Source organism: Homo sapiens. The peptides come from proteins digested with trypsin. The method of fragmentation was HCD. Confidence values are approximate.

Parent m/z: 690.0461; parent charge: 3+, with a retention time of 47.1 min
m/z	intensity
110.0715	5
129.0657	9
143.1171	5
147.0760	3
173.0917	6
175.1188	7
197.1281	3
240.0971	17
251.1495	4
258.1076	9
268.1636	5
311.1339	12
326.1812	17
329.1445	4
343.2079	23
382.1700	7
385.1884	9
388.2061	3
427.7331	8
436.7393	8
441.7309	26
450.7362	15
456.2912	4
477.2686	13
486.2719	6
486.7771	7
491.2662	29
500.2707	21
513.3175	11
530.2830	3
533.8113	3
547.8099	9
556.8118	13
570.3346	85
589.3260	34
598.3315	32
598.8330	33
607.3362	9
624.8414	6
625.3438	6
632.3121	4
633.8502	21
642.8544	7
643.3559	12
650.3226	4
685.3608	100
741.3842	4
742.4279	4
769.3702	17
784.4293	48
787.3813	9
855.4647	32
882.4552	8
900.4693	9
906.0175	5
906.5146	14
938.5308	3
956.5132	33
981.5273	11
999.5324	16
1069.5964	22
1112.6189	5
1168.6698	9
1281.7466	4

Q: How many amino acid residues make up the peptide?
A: It contains 20 residues.

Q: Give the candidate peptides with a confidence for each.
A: EQAALHHLVLTAVDGGIPAR (99%)

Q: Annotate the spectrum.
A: immonium H (110.0715), int(TA) (173.0917), y1+ (175.1188), b2-H2O+ (240.0971), int(LH) (251.1495), b2+ (258.1076), int(GIP) (268.1636), b3-H2O+ (311.1339), y3-NH3+ (326.1812), b3+ (329.1445), y3+ (343.2079), b4-H2O+ (382.1700), b7-H2O++ (385.1884), int(LHH) (388.2061), b8-H2O++ (441.7309), b8++ (450.7362), y4+ (456.2912), b9-H2O++ (491.2662), b9++ (500.2707), y5+ (513.3175), b10-H2O++ (547.8099), b10++ (556.8118), y6+ (570.3346), b11-H2O++ (598.3315), b11-H2O++ 13C (598.8330), b11++ (607.3362), b6-H2O+ (632.3121), b12-H2O++ (633.8502), b12++ (642.8544), b6+ (650.3226), y7+ (685.3608), b14-NH3++ (741.3842), b7-H2O+ (769.3702), y8+ (784.4293), b7+ (787.3813), y9+ (855.4647), b8-H2O+ (882.4552), b8+ (900.4693), y18++ (906.0175), y10+ (956.5132), b9-H2O+ (981.5273), b9+ (999.5324), y11+ (1069.5964), b10+ (1112.6189), y12+ (1168.6698), y13+ (1281.7466)

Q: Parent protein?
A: Protocadherin alpha-C2 (PCDHAC2, Q9Y5I4), residues 218 to 237.

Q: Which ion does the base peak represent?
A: The peak at m/z 685.3608 is y7+: the last 7 residues (DGGIPAR), charge 1+.

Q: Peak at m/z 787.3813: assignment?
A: It is b7+ at m/z 787.3813: the first 7 residues (EQAALHH), charge 1+.

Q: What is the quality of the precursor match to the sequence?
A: The theoretical value, m/z 690.0481, yields a relative error of -2.9 ppm.